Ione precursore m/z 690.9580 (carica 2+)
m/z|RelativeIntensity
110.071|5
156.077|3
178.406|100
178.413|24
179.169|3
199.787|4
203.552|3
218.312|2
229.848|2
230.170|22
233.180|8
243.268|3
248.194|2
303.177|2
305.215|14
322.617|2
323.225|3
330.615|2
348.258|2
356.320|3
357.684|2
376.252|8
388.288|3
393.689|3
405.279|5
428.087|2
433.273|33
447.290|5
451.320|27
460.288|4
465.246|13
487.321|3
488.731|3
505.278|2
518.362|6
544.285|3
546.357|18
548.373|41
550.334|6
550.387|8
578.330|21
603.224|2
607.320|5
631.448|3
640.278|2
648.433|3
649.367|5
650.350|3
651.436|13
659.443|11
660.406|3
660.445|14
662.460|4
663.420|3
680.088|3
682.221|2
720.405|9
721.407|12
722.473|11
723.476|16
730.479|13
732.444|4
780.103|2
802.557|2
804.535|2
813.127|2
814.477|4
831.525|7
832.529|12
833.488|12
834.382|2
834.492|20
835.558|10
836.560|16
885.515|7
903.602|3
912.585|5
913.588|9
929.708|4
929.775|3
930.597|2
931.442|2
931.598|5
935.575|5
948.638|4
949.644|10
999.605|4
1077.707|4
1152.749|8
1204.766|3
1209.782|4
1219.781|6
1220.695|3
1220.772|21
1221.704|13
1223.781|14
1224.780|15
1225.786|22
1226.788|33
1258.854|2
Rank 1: (tmtpro)-QILATVK(tmtpro)
Est. probability: 80%
Runners-up: (tmtpro)-QIIATVK(tmtpro) (15%)
Precursor neutral mass: 1379.901 Da
Fragment ions, assuming the first: 433.273 [b1+]; 451.320 [y1+]; 546.357 [b2+]; 305.215 [cleaved tag]; 730.479 [b4+]; 651.436 [y3+]; 659.443 [b3+]; 722.473 [y4+]; 835.558 [y5+]; 550.387 [y2+]; 831.525 [b5+]; 518.362 [a2+]; 405.279 [a1+]; 912.585 [b6-H2O+]; 948.638 [y6+]; 631.448 [a3+]; 930.597 [b6+]

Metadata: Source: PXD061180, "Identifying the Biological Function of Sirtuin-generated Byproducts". Organism of origin: Homo sapiens. Sample details: strain: HCT116; material: cell lysate; extract: soluble fraction after 48-58 °C heat gradient; multiplexed treatments: water control, O-acetyl-ADP-ribose, ADP-ribose, nicotinamide, NAD, AMP (1 mM each). The peptides come from proteins digested with trypsin. The fragmentation method was HCD, and the measurements were made on Orbitrap Fusion Lumos.